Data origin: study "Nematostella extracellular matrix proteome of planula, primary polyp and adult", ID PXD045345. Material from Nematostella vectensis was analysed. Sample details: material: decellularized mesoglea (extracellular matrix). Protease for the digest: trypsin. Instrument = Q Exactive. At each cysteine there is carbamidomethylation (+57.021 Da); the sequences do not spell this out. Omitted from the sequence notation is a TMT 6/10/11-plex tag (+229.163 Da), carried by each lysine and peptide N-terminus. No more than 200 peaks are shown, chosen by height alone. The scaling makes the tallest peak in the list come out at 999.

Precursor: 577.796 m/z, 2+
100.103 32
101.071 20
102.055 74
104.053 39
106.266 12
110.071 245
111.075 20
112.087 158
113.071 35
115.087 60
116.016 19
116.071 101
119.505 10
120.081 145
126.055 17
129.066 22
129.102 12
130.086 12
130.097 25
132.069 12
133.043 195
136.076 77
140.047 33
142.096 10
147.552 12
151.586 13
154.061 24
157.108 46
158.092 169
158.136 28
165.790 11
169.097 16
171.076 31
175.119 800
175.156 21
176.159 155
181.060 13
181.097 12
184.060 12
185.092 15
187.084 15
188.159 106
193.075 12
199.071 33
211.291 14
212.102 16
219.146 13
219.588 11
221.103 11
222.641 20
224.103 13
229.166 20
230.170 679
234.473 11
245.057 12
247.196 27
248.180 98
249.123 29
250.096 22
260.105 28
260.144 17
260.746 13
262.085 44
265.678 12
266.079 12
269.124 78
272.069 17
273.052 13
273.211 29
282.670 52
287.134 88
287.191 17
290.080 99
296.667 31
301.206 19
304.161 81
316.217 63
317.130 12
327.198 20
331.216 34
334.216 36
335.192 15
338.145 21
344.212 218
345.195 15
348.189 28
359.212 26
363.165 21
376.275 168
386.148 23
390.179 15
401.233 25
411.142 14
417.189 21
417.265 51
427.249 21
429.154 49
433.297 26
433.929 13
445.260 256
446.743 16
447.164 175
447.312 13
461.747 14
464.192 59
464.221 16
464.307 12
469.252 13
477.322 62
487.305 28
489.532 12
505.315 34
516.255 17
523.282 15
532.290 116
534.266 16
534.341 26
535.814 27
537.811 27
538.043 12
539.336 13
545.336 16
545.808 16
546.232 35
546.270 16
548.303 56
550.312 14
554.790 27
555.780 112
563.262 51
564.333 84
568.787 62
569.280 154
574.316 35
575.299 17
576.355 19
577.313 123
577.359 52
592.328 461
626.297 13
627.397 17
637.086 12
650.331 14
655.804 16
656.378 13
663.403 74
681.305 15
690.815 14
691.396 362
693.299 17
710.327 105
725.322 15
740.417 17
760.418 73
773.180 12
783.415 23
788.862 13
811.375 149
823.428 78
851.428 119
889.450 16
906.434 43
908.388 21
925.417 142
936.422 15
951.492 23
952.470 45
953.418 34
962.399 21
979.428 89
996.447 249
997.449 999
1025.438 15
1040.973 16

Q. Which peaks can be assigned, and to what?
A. 175.119 is y_1, 304.161 is y_2, 464.192 is y_3, 563.262 is y_4, 710.327 is y_5, 811.375 is y_6, 344.212 is b_1, 445.260 is b_2, 592.328 is b_3, 691.396 is b_4, 851.428 is b_5, 157.108 is y_1-H2O, 158.092 is y_1-NH3, 287.134 is y_2-NH3, 447.164 is y_3-NH3, 546.232 is y_4-NH3, 693.299 is y_5-NH3, 427.249 is b_2-H2O, 574.316 is b_3-H2O, 575.299 is b_3-NH3, 316.217 is a_1, 417.265 is a_2, 564.333 is a_3, 663.403 is a_4, 823.428 is a_5, 568.787 is p-H2O 2+, 569.280 is p-NH3 2+, 348.189 is int TFV, 102.055 is imm E, 112.087 is imm R-NH3, 120.081 is imm F, 133.043 is imm C(cam), 230.170 is cleaved tag

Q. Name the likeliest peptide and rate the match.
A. NTFVCER - 99%

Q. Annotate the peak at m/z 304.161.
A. The ion at m/z 304.161 is y_2, corresponding to the last 2 residues (ER), charge 1+.